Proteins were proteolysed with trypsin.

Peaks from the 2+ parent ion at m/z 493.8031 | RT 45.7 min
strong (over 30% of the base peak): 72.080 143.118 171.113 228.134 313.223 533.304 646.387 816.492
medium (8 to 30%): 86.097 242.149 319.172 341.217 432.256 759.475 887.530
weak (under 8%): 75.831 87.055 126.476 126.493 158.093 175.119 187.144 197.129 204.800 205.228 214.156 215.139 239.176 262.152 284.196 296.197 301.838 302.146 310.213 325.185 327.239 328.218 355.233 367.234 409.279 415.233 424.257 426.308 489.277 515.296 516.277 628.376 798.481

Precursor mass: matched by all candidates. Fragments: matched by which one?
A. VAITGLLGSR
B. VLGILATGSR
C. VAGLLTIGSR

The answer is C.

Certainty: confident, 99%
What each peak is: immonium V = 72.080, immonium L/I = 86.097, a2 = 143.118, y1-NH3 = 158.093, b2 = 171.113, y1 = 175.119, int(LT-CO) = 187.144, int(LT-H2O) = 197.129, int(LT) = 215.139, b3 = 228.134, int(AGL) = 242.149, y2 = 262.152, int(GLL) = 284.196, y3-NH3 = 302.146, a4 = 313.223, y3 = 319.172, b4 = 341.217, int(AGLL) = 355.233, y4-NH3 = 415.233, y4 = 432.256, y5-H2O = 515.296, y5-NH3 = 516.277, y5 = 533.304, y6-H2O = 628.376, y6 = 646.387, y7 = 759.475, y8-H2O = 798.481, y8 = 816.492, y9 = 887.530